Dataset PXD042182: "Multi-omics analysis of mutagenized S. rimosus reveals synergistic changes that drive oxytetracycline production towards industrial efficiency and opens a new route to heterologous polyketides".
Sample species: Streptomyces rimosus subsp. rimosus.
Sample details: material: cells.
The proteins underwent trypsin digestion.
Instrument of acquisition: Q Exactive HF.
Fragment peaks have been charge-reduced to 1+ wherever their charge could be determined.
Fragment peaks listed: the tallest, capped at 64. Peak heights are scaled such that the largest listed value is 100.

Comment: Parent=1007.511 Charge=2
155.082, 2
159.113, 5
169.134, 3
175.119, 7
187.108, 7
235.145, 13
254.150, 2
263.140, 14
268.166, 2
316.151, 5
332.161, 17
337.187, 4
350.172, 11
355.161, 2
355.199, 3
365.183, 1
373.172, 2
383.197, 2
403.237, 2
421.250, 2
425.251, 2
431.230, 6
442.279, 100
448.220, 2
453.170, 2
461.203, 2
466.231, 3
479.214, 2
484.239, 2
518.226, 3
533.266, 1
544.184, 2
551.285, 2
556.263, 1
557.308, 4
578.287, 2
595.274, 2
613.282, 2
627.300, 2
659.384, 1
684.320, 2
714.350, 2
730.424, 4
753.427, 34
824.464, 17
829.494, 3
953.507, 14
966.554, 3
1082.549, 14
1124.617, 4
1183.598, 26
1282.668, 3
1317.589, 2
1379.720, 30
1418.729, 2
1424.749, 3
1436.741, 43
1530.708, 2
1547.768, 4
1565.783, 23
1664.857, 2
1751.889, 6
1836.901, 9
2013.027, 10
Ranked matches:
1. YVSVEGPVTEEAPVDPAVR (confidence 99%)
Molecular formula: C89H140N22O31 | Share of listed intensity explained: 84% | Cleavages seen: 14 of 18 | Source protein: Pyridoxamine 5'-phosphate oxidase (SRIMR7_00440, A0ABY3YT82) | Residues: 82-100 | Precursor neutral mass: 2013.007 Da | Order taken from the database: Y1-V2, P13-V14, P16-V18
Peaks accounted for:
mz,ion
155.082,internal-GP
159.113,internal-VS-CO
175.119,y1
187.108,internal-VS
235.145,a2
254.150,internal-GPV
263.140,b2
268.166,internal-APV
316.151,internal-SVE
332.161,b3-H2O
350.172,b3
355.199,internal-GPVT
373.172,internal-SVEG
383.197,internal-VEGP
425.251,y4-NH3
431.230,b4-H2O
442.279,y4
533.266,y10-NH3 2+
556.263,internal-PVTEE
557.308,y5
578.287,b5
627.300,internal-PVTEEA
714.350,b7-H2O
753.427,y7
824.464,y8
953.507,y9
1082.549,y10
1183.598,y11
1282.668,y12
1379.720,y13
1418.729,y14-H2O
1436.741,y14
1547.768,y15-H2O
1565.783,y15
1664.857,y16
1751.889,y17